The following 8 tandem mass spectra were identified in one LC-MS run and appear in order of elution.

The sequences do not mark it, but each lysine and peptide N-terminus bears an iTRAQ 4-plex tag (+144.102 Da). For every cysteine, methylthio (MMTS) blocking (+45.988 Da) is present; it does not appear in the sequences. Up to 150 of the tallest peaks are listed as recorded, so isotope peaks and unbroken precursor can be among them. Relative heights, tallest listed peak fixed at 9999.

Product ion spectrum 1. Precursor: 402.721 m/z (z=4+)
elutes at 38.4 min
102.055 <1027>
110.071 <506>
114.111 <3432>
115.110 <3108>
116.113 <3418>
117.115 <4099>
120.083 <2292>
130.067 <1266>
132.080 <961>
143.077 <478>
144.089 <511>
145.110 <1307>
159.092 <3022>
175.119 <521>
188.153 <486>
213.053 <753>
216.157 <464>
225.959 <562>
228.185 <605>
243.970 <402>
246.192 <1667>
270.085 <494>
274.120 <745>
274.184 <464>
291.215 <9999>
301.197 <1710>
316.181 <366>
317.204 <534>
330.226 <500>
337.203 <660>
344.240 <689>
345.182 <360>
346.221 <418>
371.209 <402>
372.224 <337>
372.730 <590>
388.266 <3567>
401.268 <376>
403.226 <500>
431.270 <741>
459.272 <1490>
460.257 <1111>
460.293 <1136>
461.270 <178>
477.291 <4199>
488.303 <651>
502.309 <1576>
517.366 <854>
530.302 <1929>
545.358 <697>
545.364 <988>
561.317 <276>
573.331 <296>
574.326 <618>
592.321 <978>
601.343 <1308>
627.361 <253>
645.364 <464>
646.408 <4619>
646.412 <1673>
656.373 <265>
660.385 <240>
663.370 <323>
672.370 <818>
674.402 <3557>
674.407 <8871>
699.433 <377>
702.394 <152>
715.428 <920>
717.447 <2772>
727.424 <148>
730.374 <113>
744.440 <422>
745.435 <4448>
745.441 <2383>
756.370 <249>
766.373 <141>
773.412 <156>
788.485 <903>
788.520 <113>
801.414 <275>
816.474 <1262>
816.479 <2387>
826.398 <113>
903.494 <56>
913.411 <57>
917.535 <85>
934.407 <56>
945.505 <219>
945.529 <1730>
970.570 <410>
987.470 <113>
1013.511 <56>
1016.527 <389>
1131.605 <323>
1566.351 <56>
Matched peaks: y1 at 291.215, y2 at 477.291, y3 at 592.321, y4 at 663.370, b3 at 545.364, b4 at 674.407, b5 at 745.441, b6 at 816.479, b7 at 945.529, b9 at 1131.605, y1-NH3 at 274.184, b5-H2O at 727.424, a1 at 188.153, a3 at 517.366, a4 at 646.412, a5 at 717.447, a6 at 788.485, a7 at 917.535, KGE internal at 459.272, KGEA internal at 530.302, imm. E at 102.055, imm. W at 159.092, intact tag at 145.110, reporter at 114.111, reporter at 115.110, reporter at 116.113, reporter at 117.115
Proposed sequence: AKGEAAEADWK
Confidence: 99%
Other possibilities: none close
Elemental formula: C63[13C]9H114N17[15N]3O21
Theoretical neutral mass: 1606.8680 Da
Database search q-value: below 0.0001
From protein: Transketolase (tkt-2, B7JBD0)
Species: Acidithiobacillus ferrooxidans

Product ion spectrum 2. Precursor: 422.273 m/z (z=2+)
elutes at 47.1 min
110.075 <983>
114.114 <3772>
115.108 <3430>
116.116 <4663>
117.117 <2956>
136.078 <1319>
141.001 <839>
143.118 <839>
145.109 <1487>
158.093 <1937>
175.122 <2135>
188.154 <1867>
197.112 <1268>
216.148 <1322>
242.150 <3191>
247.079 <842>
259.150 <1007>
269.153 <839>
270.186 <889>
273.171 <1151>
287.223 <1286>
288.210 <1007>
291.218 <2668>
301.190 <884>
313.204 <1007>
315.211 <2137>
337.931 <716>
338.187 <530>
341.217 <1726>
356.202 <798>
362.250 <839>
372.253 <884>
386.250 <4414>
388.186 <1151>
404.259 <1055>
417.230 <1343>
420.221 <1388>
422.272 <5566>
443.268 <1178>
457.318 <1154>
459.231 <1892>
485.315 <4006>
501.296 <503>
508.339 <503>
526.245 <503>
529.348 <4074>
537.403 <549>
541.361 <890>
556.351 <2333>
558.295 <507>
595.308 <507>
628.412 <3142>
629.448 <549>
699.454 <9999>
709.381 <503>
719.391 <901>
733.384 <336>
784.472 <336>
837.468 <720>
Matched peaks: y1 at 175.122, y5 at 529.348, y6 at 628.412, b1 at 216.148, b2 at 315.211, b3 at 386.250, b4 at 485.315, b5 at 556.351, y1-NH3 at 158.093, a1 at 188.154, a2 at 287.223, AVA internal at 242.150, VAVA internal at 341.217, intact tag at 145.109, reporter at 114.114, reporter at 115.108, reporter at 116.116, reporter at 117.117
Proposed sequence: AVAVAIR
Confidence: 99%
Other possibilities: none close
Elemental formula: C35[13C]3H70N11[15N]O9
Theoretical neutral mass: 842.5460 Da
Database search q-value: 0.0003
From protein: Methylthioribose-1-phosphate isomerase (mtnA, A0A2W1K5F3)
Species: Acidithiobacillus ferrooxidans

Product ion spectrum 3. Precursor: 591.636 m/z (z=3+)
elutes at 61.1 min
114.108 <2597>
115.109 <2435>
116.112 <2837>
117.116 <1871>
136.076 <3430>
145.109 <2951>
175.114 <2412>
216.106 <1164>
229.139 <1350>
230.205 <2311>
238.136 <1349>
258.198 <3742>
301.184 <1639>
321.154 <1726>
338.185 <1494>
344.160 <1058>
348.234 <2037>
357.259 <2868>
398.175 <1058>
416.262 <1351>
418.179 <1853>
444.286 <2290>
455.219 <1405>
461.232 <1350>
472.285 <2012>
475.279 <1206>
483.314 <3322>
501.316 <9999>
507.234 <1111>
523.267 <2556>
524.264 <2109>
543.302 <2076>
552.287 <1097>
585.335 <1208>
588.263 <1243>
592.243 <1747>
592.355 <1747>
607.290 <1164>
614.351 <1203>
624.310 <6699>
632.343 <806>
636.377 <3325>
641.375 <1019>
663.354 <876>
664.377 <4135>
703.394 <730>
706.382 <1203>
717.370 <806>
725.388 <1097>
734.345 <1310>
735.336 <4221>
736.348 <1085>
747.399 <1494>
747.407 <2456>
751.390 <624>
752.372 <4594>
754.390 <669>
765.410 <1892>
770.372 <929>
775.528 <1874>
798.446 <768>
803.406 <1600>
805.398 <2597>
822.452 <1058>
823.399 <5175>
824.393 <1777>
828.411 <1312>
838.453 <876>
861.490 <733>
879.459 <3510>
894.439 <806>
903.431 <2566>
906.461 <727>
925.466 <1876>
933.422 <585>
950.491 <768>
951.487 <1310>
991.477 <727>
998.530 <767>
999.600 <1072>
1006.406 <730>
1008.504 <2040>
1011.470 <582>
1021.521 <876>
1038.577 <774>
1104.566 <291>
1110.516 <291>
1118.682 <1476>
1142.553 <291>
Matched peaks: y2 at 338.185, y4 at 523.267, y5 at 624.310, y6 at 752.372, y7 at 823.399, y8 at 894.439, y10 at 1008.504, b1 at 258.198, b2 at 357.259, b3 at 444.286, b4 at 501.316, b5 at 664.377, b7 at 822.452, b8 at 879.459, b9 at 950.491, y2-NH3 at 321.154, y5-NH3 at 607.290, y6-H2O at 734.345, y6-NH3 at 735.336, y7-H2O at 805.398, y10-NH3 at 991.477, b4-H2O at 483.314, b6-H2O at 747.407, imm. Y at 136.076, intact tag at 145.109, reporter at 114.108, reporter at 115.109, reporter at 116.112, reporter at 117.116
Proposed sequence: IVSGYTGGAAQTANYR
Confidence: 99%
Other possibilities: none close
Elemental formula: C74[13C]3H121N22[15N]O25
Theoretical neutral mass: 1771.8975 Da
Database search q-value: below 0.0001
From protein: Peptide methionine sulfoxide reductase MsrA (msrA, A0A2W1K2W8)
Species: Acidithiobacillus ferrooxidans

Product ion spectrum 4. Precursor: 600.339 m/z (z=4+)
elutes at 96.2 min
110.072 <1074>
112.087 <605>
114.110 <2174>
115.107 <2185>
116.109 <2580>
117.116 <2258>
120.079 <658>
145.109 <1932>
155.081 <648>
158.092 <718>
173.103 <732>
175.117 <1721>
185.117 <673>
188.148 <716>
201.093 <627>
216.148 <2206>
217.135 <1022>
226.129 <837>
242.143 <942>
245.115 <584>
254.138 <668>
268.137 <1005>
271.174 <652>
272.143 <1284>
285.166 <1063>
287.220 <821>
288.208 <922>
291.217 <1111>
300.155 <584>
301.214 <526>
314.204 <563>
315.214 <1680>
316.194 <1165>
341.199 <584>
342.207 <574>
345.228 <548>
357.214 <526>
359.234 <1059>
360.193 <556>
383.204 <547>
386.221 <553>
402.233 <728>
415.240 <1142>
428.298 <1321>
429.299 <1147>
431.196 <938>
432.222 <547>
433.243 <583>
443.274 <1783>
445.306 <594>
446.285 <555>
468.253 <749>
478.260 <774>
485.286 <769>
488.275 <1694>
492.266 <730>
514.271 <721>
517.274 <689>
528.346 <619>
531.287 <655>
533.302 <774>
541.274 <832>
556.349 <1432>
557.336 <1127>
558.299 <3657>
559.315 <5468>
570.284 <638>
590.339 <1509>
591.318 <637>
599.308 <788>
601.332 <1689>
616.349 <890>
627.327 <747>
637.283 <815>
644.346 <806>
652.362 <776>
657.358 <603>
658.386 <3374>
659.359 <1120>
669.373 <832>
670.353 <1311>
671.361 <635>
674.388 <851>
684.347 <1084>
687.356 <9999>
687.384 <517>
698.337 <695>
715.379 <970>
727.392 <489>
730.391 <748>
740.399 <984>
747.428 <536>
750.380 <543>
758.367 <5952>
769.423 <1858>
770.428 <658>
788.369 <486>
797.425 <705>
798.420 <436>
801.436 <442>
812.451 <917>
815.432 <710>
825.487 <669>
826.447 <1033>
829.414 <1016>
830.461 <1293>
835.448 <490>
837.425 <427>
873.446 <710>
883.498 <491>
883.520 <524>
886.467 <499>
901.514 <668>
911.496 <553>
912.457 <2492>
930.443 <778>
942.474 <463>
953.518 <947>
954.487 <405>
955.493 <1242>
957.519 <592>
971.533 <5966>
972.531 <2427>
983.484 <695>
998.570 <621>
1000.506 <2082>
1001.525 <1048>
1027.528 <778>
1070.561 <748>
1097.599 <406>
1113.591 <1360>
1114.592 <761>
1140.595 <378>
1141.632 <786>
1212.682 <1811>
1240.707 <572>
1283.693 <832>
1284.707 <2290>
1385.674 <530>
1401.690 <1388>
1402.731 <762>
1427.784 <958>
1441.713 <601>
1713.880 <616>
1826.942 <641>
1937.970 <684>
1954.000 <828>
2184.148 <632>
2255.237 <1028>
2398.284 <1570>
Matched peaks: y1 at 175.117, y2 at 288.208, y3 at 345.228, y5 at 533.302, y7 at 687.384, y9 at 971.533, y13 at 1401.690, b1 at 216.148, b2 at 315.214, b3 at 428.298, b4 at 556.349, b12 at 1427.784, y1-NH3 at 158.092, y2-NH3 at 271.174, y7-H2O at 669.373, y7-NH3 at 670.353, y8-NH3 at 826.447, y9-H2O at 953.518, y18-NH3 at 1954.000, b13-H2O++ at 769.423, a1 at 188.148, a2 at 287.220, imm. R-NH3 at 112.087, imm. F at 120.079, intact tag at 145.109, reporter at 114.110, reporter at 115.107, reporter at 116.109, reporter at 117.116, y7-NH3 M+1 at 671.361, y9 M+1 at 972.531
Proposed sequence: AVLQIATRPFADQRPGTSGLR
Confidence: 90%
Other possibilities: none close
Elemental formula: C102[13C]3H176N33[15N]O30
Theoretical neutral mass: 2397.3363 Da
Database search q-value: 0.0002

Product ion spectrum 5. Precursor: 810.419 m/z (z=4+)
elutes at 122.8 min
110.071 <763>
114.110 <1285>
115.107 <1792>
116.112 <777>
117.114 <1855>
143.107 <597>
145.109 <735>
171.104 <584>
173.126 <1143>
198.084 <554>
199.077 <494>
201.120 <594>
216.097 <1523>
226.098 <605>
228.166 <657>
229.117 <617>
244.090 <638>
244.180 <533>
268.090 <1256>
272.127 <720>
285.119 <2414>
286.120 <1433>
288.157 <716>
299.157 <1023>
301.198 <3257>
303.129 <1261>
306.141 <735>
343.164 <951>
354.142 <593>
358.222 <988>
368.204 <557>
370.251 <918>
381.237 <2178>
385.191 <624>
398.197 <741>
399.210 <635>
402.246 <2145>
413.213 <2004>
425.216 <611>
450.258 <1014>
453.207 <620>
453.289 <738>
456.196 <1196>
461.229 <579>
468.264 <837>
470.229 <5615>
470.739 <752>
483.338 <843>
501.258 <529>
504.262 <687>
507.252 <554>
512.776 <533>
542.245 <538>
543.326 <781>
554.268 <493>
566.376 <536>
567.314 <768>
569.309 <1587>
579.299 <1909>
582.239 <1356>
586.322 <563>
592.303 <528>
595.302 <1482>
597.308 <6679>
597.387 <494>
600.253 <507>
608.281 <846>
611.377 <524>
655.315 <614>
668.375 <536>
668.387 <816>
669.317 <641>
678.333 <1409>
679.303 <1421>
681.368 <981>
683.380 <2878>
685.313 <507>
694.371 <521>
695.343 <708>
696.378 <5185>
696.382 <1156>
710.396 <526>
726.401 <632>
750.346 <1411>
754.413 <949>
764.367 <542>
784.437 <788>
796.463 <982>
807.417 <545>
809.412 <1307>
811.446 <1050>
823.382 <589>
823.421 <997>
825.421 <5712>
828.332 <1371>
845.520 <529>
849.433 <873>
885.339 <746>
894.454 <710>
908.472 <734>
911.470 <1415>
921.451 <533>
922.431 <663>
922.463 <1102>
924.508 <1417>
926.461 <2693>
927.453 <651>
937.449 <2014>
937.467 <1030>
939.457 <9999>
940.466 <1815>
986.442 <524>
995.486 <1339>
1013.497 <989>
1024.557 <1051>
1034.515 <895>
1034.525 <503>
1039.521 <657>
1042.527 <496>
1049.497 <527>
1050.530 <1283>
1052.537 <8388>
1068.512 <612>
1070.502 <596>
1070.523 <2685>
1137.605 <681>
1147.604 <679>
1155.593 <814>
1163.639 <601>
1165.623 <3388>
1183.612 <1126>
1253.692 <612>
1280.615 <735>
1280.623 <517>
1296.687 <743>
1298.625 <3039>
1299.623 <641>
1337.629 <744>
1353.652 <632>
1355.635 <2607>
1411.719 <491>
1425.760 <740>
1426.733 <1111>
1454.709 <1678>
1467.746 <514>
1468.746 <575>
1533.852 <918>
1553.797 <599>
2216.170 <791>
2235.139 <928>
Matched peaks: b1 at 244.180, b2 at 381.237, b3 at 468.264, b4 at 597.308, b4++ at 299.157, b5 at 696.378, b6 at 825.421, b6++ at 413.213, b7 at 939.457, b7++ at 470.229, b8 at 1052.537, b9 at 1165.623, b14++ at 924.508, b19 at 2235.139, y2-H2O at 201.120, y3-H2O at 288.157, b3-H2O at 450.258, b4-H2O at 579.299, b6-H2O at 807.417, b7-H2O at 921.451, b7-NH3 at 922.431, b7-H2O++ at 461.229, b8-H2O at 1034.525, b9-H2O at 1147.604, a7 at 911.470, DAG internal at 244.090, SQS-H2O internal at 285.119, SQS internal at 303.129, HSEV internal at 453.207, LPK internal at 483.338, PKTPD internal at 683.380, PKTPDA internal at 754.413, imm. H at 110.071, intact tag at 145.109, reporter at 114.110, reporter at 115.107, reporter at 116.112, reporter at 117.114, b7 M+1 at 940.466
Proposed sequence: VHSEVENILPKTPDAGDSGLDGVVSQSLS
Confidence: 90%
Other possibilities: none close
Elemental formula: C133[13C]6H228N36[15N]2O50
Theoretical neutral mass: 3237.6609 Da
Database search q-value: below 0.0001

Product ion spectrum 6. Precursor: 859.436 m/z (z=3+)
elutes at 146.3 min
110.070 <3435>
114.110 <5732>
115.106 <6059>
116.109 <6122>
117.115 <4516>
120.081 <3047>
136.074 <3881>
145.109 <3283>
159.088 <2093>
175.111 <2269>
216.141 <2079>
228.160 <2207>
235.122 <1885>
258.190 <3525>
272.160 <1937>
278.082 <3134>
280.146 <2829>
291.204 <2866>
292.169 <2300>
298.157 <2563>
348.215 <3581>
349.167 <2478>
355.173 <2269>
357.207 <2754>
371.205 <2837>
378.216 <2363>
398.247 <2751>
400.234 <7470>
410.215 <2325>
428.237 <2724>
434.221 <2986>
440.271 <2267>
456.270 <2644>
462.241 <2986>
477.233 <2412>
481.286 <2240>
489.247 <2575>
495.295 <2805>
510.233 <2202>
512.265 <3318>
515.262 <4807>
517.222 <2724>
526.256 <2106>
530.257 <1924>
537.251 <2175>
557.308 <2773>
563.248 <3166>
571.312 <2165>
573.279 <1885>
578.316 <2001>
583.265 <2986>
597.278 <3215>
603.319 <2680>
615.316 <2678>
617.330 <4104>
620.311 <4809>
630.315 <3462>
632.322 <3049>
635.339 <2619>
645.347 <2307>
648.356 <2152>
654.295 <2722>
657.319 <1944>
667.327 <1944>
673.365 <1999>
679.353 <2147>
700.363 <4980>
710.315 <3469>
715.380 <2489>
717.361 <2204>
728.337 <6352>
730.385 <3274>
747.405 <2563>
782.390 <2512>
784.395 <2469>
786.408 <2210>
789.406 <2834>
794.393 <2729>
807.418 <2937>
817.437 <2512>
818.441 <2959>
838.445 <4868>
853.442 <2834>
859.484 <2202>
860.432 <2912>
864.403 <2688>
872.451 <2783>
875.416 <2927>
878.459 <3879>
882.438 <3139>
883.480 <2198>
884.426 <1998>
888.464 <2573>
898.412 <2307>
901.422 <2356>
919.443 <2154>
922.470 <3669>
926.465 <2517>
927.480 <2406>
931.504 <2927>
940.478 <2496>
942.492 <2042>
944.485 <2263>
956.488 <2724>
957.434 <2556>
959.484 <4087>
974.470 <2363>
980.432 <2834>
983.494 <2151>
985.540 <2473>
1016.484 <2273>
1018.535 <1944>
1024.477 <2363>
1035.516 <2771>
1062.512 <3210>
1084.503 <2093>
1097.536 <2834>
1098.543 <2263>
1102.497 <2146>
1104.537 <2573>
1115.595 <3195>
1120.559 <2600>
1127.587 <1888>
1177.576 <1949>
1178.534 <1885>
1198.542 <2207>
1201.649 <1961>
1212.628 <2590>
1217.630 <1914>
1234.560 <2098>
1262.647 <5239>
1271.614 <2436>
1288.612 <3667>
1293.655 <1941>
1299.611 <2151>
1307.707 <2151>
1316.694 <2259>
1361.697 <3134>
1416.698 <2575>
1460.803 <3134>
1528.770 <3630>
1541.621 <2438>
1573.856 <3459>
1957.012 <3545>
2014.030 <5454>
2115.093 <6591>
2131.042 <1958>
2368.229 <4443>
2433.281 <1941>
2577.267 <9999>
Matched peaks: y3 at 400.234, y4 at 515.262, y16 at 1957.012, y17 at 2014.030, y18 at 2115.093, b2 at 349.167, b3 at 462.241, b5 at 620.311, b6 at 717.361, y7-H2O++ at 434.221, y10-NH3 at 1288.612, y12-H2O at 1528.770, y14-NH3++ at 872.451, b3-CH4SO at 398.247, p-H2O+++ at 853.442, imm. F at 120.081, imm. W at 159.088, intact tag at 145.109, reporter at 114.110, reporter at 115.106, reporter at 116.109, reporter at 117.115
Proposed sequence: GM(ox)LTGPVTILQWSFVRDDQPR
Confidence: 90%
Other possibilities: none close
Elemental formula: C112[13C]3H182N31[15N]O33S
Theoretical neutral mass: 2575.3339 Da
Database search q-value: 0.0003
From protein: 5-methyltetrahydropteroyltriglutamate--homocysteine methyltransferase (metE, B5ELU7)
Species: Acidithiobacillus ferrooxidans

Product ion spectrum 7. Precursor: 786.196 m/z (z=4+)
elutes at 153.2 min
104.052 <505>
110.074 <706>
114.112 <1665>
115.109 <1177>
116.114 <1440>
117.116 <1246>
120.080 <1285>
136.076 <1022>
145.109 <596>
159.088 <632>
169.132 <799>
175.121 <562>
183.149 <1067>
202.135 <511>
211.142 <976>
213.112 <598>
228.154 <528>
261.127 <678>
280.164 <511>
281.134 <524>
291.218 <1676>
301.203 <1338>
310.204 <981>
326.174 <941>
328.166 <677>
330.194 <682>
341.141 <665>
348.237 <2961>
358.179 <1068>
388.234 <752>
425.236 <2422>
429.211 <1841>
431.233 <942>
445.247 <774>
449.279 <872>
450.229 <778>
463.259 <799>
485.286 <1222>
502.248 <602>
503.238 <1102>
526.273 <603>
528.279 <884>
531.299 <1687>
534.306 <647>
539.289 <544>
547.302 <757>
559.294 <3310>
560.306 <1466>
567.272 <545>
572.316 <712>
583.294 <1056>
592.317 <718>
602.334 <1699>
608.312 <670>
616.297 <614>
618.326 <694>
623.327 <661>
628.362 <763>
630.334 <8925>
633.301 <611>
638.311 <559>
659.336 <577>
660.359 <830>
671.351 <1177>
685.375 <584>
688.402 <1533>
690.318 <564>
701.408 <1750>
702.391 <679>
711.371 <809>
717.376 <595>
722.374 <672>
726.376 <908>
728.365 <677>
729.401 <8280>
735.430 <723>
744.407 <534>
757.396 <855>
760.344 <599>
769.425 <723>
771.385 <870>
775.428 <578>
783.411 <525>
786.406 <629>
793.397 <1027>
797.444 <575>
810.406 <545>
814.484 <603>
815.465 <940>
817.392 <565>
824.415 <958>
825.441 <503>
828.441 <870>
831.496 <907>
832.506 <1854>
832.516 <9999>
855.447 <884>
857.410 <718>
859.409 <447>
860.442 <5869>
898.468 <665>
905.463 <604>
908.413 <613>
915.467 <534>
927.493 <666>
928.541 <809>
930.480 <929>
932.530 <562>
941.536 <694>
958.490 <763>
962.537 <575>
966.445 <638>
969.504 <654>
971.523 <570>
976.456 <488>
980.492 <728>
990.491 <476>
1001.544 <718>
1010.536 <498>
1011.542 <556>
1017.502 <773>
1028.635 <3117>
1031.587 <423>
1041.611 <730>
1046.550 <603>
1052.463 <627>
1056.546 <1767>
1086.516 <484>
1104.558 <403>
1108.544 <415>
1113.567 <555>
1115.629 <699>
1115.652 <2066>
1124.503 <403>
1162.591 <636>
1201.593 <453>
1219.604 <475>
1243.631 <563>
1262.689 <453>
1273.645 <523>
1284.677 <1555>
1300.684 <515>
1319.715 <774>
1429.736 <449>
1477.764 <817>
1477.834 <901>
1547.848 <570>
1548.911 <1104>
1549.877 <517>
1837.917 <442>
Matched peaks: y1 at 291.218, y2 at 348.237, y3 at 463.259, y5 at 832.516, y7 at 1028.635, y8 at 1115.652, y12 at 1477.834, b4 at 559.294, b5 at 630.334, b6 at 729.401, b7 at 860.442, b9 at 1056.546, b11 at 1284.677, y3-H2O at 445.247, y11-NH3++ at 702.391, y14-H2O++ at 815.465, a6 at 701.408, PI-CO internal at 183.149, PI internal at 211.142, VMP internal at 328.166, PVID internal at 425.236, PPYA internal at 429.211, PKD internal at 485.286, PPYAV internal at 528.279, imm. M at 104.052, imm. F at 120.080, imm. Y at 136.076, intact tag at 145.109, reporter at 114.112, reporter at 115.109, reporter at 116.114, reporter at 117.116
Proposed sequence: GPPYAVMPVIDPIVAGTGFSPVPKDGK
Confidence: 90%
Other possibilities: none close
Elemental formula: C138[13C]9H233N32[15N]3O38S
Theoretical neutral mass: 3140.7309 Da
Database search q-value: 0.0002
From protein: Rusticyanin (rus, B7JAQ0)
Species: Acidithiobacillus ferrooxidans

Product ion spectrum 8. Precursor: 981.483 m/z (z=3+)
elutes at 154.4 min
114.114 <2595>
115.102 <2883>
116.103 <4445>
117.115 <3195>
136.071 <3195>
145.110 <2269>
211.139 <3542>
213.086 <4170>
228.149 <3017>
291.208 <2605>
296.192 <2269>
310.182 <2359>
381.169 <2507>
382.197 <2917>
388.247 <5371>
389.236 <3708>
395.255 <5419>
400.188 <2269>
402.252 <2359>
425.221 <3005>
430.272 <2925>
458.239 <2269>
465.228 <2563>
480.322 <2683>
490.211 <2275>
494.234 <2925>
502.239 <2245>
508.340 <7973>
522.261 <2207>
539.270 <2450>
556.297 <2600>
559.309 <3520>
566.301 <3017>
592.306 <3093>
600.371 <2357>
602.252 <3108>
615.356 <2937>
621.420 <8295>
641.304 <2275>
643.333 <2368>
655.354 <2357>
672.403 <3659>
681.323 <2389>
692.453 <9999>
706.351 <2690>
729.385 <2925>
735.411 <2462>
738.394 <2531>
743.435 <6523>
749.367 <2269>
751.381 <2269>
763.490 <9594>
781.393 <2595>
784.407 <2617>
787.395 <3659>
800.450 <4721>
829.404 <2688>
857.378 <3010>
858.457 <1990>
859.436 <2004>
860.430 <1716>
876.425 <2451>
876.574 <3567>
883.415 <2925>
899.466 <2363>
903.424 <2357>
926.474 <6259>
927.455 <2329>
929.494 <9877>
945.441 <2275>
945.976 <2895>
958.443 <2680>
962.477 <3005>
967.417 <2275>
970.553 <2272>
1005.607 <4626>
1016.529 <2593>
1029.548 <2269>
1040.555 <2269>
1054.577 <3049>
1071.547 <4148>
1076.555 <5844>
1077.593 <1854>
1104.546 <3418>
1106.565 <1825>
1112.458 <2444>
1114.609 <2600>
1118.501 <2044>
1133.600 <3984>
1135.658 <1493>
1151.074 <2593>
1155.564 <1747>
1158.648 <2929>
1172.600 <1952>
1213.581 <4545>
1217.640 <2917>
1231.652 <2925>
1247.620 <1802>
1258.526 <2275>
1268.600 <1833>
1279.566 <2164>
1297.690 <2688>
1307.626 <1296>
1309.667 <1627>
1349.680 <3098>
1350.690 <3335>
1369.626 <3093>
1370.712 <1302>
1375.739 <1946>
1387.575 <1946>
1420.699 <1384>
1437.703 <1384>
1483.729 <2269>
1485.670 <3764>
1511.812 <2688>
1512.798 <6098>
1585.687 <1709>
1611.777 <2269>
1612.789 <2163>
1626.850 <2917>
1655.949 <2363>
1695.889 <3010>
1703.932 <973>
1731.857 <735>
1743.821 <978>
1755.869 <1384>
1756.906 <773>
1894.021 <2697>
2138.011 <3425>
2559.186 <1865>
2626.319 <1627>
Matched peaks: y4 at 490.211, y11 at 1258.526, y12 at 1387.575, y14 at 1585.687, b3 at 430.272, b4 at 559.309, b5 at 672.403, b6 at 743.435, b7 at 800.450, b8 at 929.494, b9 at 1076.555, reporter at 114.114, reporter at 115.102, reporter at 116.103, reporter at 117.115
Proposed sequence: TLAELAGEFPLAVVEGDQETTHDAER
Confidence: 90%
Other possibilities: none close
Elemental formula: C124[13C]3H200N33[15N]O46
Theoretical neutral mass: 2941.4427 Da
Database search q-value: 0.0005
From protein: Hydrogenase maturation factor HypB (hypB-1, B7J614)
Species: Acidithiobacillus ferrooxidans

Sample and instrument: Material from Acidithiobacillus ferrooxidans ATCC 53993 was analysed. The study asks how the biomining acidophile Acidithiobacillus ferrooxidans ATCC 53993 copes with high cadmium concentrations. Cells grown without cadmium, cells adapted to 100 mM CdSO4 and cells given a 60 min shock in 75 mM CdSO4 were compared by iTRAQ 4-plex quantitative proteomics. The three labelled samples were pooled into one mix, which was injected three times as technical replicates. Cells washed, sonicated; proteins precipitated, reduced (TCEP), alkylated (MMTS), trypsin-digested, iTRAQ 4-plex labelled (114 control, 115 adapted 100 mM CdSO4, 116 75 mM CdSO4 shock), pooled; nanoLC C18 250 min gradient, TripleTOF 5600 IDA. The sample: strain: ATCC 53993; material: cells; itraq mix: control (114), adapted to 100 mM CdSO4 (115), 60 min shock in 75 mM CdSO4 (116). The protease used was trypsin. These spectra were measured on TripleTOF 5600.